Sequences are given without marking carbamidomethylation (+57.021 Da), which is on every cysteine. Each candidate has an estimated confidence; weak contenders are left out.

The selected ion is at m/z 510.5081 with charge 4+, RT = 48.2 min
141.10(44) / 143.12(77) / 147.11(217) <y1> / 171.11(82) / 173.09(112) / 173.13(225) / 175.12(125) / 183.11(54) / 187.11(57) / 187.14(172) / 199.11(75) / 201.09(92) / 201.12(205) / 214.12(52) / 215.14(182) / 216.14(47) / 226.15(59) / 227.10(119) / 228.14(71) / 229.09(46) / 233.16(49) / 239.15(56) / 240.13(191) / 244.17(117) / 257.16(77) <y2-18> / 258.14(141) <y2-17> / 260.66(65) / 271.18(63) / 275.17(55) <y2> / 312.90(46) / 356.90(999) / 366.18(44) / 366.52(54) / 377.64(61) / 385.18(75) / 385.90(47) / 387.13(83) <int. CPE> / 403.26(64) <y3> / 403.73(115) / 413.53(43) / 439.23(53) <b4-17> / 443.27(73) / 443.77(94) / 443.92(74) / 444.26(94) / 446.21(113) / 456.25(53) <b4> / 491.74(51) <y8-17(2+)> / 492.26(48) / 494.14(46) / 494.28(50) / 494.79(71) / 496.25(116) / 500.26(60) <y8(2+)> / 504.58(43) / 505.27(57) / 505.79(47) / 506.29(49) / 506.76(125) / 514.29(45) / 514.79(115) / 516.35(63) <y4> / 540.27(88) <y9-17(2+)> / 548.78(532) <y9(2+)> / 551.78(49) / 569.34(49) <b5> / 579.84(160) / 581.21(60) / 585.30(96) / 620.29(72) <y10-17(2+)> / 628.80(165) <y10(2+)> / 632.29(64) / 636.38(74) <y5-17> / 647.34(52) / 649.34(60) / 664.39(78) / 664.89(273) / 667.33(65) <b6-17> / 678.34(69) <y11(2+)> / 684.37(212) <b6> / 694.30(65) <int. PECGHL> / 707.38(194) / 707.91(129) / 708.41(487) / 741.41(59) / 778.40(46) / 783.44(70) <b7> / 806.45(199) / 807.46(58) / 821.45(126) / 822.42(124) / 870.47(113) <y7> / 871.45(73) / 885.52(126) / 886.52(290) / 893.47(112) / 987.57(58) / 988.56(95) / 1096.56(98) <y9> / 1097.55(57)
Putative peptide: VKNNIDVCPECGHLKQK
Confidence in the match: near certain
Mods: only the fixed ones
Chemical formula: C85H143N27O27S2
Precursor error: -2.7 ppm
Bond coverage: 11 of 16
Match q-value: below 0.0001
Protein: Large ribosomal subunit protein bL32m (MRPL32, Q9BYC8)
Position in protein: 103-119
Organism: Homo sapiens
Observed mass: 2038.003 Da
Stretches of unproven order: V1-N4, C11-H13

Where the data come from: The study covers Homo sapiens and Mus musculus. The protein sample was treated with trypsin for digestion. Spectra from Q Exactive.